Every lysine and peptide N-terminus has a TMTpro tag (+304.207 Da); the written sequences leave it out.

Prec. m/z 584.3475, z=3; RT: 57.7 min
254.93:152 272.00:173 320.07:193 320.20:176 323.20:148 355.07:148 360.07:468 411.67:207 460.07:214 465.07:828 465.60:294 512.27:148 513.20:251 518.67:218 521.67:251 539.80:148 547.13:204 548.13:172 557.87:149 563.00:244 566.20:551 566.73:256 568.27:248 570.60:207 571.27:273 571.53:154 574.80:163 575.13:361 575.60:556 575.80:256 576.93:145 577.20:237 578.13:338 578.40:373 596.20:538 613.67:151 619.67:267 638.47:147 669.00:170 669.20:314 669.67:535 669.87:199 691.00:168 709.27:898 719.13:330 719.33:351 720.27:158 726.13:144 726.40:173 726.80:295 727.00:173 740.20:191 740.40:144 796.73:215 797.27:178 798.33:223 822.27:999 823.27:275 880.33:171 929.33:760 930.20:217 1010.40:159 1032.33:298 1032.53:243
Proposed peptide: YQILPLHS(-h2o)QIPR
Reliability: good, 85%
Monoisotopic mass: 1750.0215 Da; Precursor mass error: -0.5 ppm; Share of listed intensity explained: 40%; Bonds covered: 6 of 11; Protein's organism: Homo sapiens; Neutral mass: 1750.021 Da
Matched peaks:
822.27  b4
709.27  b3
465.07  y8++
929.33  y8
596.20  b2
360.07  y6++
719.33  y6
1032.33  b6
823.27  b4 M+1
619.67  b8++
513.20  y4
521.67  y9++
568.27  a2
930.20  y8 M+1
740.20  b10++
272.00  y2
720.27  y6 M+1

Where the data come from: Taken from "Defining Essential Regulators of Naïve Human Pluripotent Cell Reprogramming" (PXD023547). The sample was sourced from Homo sapiens. Digested with trypsin. The measurements used Orbitrap Fusion Lumos as the mass spectrometer and CID for fragmentation. The fragment scans are low resolution (about ±0.5 m/z).